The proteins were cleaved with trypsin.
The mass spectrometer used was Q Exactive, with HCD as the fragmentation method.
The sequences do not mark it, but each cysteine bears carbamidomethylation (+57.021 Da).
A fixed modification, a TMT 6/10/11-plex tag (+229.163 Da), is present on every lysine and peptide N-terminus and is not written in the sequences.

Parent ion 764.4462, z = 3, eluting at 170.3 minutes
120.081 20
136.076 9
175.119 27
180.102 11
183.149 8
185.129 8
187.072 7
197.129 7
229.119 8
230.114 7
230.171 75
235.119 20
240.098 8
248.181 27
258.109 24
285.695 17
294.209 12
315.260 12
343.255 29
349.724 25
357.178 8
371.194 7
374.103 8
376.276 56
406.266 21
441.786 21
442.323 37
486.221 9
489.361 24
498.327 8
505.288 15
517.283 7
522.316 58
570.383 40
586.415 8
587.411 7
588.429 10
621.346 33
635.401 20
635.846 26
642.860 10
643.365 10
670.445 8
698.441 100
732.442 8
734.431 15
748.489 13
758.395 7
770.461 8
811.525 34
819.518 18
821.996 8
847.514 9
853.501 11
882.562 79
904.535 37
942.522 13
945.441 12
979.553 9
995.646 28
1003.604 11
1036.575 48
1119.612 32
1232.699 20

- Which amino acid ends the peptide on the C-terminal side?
  Arginine, i.e. R.

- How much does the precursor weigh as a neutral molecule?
  2290.317 Da, calculated as (m/z − 1.00728) × 3.

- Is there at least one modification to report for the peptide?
  Yep: oxidation on M9.

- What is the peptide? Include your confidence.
  IVQQIAILM[Oxidation]GCAILPHLR (99%)

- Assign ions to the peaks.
  - y(1) +R, 175.12
- y(4) +PHL, 522.32
- y(5) +L, 635.40
- y(6) +I, 748.49
- y(7) +A, 819.52
- y(8) +C, 979.55
- y(9) +G, 1036.58
- b(1) +I, 343.26
- b(2) +V, 442.32
- b(3) +Q, 570.38
- b(4) +Q, 698.44
- b(5) +I, 811.53
- b(6) +A, 882.56
- b(7) +I, 995.65
- y(4)-NH3, 505.29
- y(10)-CH4SO, 1119.61
- y(11)-CH4SO, 1232.70
- a(1), 315.26
- a(4), 670.45
- int IA, 185.13
- int PH, 235.12
- tag ion, 230.17

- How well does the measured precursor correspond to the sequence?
  Expected m/z 764.4480; deviation -2.3 ppm.

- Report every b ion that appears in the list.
  b1, b2, b3, b4, b5, b6 and b7.

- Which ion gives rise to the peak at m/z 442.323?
  The ion b(2) gives the peak at m/z 442.323; it corresponds to the first 2 residues (IV), charge 1+.

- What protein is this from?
  Splicing factor 3B subunit 1 (SF3B1, O75533), residues 667 to 684.